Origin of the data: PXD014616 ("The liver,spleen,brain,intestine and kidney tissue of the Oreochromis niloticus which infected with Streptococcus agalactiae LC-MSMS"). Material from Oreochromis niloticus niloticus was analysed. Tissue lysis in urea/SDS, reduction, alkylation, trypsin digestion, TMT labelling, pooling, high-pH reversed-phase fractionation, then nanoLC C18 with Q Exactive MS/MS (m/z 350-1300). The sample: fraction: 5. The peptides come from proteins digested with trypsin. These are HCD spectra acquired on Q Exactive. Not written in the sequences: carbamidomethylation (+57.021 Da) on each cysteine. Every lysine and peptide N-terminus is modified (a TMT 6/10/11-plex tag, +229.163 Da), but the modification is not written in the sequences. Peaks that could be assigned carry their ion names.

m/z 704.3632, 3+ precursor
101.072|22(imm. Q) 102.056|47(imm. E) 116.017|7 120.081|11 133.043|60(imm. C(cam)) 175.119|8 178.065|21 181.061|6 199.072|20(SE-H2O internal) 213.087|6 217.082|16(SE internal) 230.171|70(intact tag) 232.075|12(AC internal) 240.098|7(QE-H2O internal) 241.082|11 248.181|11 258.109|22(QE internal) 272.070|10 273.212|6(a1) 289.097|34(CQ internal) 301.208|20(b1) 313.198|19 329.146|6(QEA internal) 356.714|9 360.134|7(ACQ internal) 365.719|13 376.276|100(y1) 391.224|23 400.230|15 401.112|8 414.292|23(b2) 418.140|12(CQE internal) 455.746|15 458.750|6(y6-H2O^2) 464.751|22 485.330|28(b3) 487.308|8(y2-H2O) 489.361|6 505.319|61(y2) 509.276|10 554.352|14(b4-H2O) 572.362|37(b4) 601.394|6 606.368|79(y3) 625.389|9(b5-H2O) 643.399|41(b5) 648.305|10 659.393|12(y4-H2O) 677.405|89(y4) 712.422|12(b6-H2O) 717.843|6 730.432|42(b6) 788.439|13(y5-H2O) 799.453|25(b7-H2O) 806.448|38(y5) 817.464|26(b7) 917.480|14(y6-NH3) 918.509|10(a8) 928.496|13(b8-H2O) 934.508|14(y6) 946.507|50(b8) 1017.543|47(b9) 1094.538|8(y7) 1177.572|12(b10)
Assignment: AIASASSEACQEATEK
Confidence: 0.99
Close rivals: none
Modifications: only the fixed ones
Cleavages seen: 15 of 15
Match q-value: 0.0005
Protein match: Pro-interleukin-16 (il16, I3KCU3)
Position in protein: 178-193
Neutral mass: 2110.068 Da
Specificity: one end was not made by the enzyme